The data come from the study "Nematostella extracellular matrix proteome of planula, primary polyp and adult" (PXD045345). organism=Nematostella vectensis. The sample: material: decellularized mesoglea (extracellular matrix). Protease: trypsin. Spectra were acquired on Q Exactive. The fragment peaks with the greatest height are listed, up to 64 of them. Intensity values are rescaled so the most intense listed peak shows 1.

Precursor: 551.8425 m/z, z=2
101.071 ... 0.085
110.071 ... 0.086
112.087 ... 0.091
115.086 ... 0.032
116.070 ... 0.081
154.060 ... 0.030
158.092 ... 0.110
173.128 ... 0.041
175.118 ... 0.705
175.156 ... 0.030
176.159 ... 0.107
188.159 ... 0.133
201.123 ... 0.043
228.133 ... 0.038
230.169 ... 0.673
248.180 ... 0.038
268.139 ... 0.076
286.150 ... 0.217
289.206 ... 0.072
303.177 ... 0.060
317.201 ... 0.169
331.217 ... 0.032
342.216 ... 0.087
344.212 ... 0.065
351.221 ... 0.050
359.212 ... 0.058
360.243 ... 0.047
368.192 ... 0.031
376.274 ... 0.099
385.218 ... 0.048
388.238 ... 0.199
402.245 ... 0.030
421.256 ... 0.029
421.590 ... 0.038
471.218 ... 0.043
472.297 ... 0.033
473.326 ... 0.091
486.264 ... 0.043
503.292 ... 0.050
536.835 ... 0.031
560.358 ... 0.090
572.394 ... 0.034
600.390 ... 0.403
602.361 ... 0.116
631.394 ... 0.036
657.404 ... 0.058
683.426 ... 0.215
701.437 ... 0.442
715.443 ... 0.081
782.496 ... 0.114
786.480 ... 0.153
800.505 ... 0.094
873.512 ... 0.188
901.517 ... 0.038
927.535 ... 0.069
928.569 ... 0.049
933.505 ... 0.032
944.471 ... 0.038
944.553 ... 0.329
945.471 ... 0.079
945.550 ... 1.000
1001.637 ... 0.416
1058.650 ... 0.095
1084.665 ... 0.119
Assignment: (tmt)-SAIVTVQR
Confidence in the match: 99%
Close rivals: none in contention
Modifications: a TMT 6/10/11-plex tag on the N-terminus; Formula: C45[13C]4H88N13[15N]O14; Calculated mass: 1101.6709 Da; Mass error: -0.4 ppm; Share of listed intensity explained: 54%; Backbone bonds with an ion: 7 of 7; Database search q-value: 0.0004; Precursor neutral mass: 1101.670 Da; Order not fixed by the main ion series: none
Assignments: immonium Q at 101.071; immonium R-NH3 at 112.087; y1-NH3 at 158.092; int. VT-CO at 173.128; y1 at 175.118; int. VT at 201.123; int. VQ at 228.133; intact tag at 230.169; y2-NH3 at 286.150; a1 at 289.206; y2 at 303.177; b1 at 317.201; a2 at 360.243; y3-NH3 at 385.218; b2 at 388.238; y3 at 402.245; a3 at 473.326; y4-NH3 at 486.264; y4 at 503.292; a4 at 572.394; b4 at 600.390; y5 at 602.361; b5-H2O at 683.426; b5 at 701.437; y6 at 715.443; b6-H2O at 782.496; y7 at 786.480; b6 at 800.505; b7 at 928.569